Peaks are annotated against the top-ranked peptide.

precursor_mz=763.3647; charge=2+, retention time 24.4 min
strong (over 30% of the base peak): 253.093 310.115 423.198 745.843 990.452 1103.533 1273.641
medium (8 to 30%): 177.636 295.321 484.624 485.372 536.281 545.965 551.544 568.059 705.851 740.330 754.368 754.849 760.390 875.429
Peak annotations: y6 760.390; y7 +D 875.429; y8 +D 990.452; y9 +I 1103.533; y11 +GL 1273.641; y12²⁺ +H 705.851; b2 +DH 253.093; b3 +G 310.115; b4 +L 423.198; b5 +I 536.281; p-H2O²⁺ 754.368; p-NH3²⁺ 754.849
Best match: DHGLIDDQISEQR, probability 99%
Calculated monoisotopic mass: 1524.7168 Da
Explained intensity: 77%
Backbone bonds with an ion: 7 of 12
Precursor neutral mass: 1524.715 Da

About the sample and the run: The protease here was trypsin. Instrument = LTQ Orbitrap Elite; fragmentation = HCD.